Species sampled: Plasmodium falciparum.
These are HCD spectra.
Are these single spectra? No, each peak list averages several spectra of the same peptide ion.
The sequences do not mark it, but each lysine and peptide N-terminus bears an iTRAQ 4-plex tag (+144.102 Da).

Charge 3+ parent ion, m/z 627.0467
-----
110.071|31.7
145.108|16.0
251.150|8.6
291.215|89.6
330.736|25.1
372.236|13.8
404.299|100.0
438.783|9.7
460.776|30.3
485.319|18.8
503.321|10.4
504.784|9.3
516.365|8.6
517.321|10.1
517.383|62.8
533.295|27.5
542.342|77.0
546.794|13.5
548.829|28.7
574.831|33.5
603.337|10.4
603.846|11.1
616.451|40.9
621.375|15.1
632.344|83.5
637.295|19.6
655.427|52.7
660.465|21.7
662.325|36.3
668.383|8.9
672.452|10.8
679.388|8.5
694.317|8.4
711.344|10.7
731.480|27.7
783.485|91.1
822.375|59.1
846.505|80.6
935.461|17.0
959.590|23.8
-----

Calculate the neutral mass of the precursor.
The m/z less the proton mass (1.00728), all multiplied by 3, is 1878.118 Da.

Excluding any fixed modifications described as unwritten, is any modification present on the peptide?
Modifications to report: none.

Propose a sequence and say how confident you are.
VQLGIQHIDDVILK - 0.99

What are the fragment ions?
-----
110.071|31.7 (imm. H)
145.108|16.0 (tag ion)
251.150|8.6 (internal HI)
291.215|89.6 (y1)
330.736|25.1 (none)
372.236|13.8 (b2)
404.299|100.0 (y2)
438.783|9.7 (none)
460.776|30.3 (b7^2)
485.319|18.8 (b3)
503.321|10.4 (none)
504.784|9.3 (none)
516.365|8.6 (none)
517.321|10.1 (b8^2)
517.383|62.8 (y3)
533.295|27.5 (none)
542.342|77.0 (b4)
546.794|13.5 (none)
548.829|28.7 (y8^2)
574.831|33.5 (b9^2)
603.337|10.4 (none)
603.846|11.1 (y9-18^2)
616.451|40.9 (y4)
621.375|15.1 (p-17^3)
632.344|83.5 (b10^2)
637.295|19.6 (none)
655.427|52.7 (b5)
660.465|21.7 (none)
662.325|36.3 (none)
668.383|8.9 (none)
672.452|10.8 (none)
679.388|8.5 (none)
694.317|8.4 (none)
711.344|10.7 (none)
731.480|27.7 (y5)
783.485|91.1 (b6)
822.375|59.1 (none)
846.505|80.6 (y6)
935.461|17.0 (none)
959.590|23.8 (y7)
-----

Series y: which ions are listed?
y1, y2, y3, y4, y5, y6, y7 and y8.

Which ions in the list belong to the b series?
b2, b3, b4, b5, b6, b7, b8, b9 and b10.

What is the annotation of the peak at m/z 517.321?
What appears at m/z 517.321 is b8^2, namely the first 8 residues (VQLGIQHI), charge 2+.